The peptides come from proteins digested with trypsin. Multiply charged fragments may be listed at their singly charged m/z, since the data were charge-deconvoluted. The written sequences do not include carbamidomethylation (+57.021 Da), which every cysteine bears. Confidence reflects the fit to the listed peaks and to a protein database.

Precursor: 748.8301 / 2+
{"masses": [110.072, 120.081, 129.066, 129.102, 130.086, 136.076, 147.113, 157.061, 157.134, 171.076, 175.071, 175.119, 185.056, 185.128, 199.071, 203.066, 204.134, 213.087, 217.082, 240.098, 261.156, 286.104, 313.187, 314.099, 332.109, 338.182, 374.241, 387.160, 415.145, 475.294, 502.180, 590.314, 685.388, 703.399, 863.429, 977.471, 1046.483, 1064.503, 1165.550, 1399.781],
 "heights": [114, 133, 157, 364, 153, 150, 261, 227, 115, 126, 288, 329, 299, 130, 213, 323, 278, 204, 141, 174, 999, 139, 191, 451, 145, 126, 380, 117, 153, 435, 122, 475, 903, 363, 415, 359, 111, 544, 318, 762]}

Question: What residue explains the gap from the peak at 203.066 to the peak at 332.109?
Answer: Observed 129.043, residue mass 129.043, matched to glutamate (E).

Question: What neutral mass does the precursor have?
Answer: 1495.646 Da [(m/z − 1.00728) × 2].

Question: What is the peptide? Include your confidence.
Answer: N[Deamidated]SETSNCLDTLGGK (99%)

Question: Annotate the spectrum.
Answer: 147.113 [y1 +K]; 204.134 [y2 +G]; 261.156 [y3 +G]; 374.241 [y4 +L]; 590.314 [y6 +DT]; 703.399 [y7 +L]; 863.429 [y8 +C]; 977.471 [y9 +N]; 1064.503 [y10 +S]; 1165.550 [y11 +T]; 203.066 [b2 +N[Deamidated]S]; 332.109 [b3 +E]; 129.102 [y1-H2O]; 130.086 [y1-NH3]; 685.388 [y7-H2O]; 185.056 [b2-H2O]; 314.099 [b3-H2O]; 415.145 [b4-H2O]; 502.180 [b5-H2O]; 175.071 [a2]; 199.071 [SE-H2O internal]; 217.082 [SE internal]

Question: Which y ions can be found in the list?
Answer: y1, y2, y3, y4, y6, y7, y8, y9, y10 and y11.

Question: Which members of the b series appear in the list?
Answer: b2 and b3.

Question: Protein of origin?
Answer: Polypeptide N-acetylgalactosaminyltransferase (LOC118271574, A0A9R0D7L8, Spodoptera frugiperda), residues 501 to 514 (other genes whose proteins hold it: 1).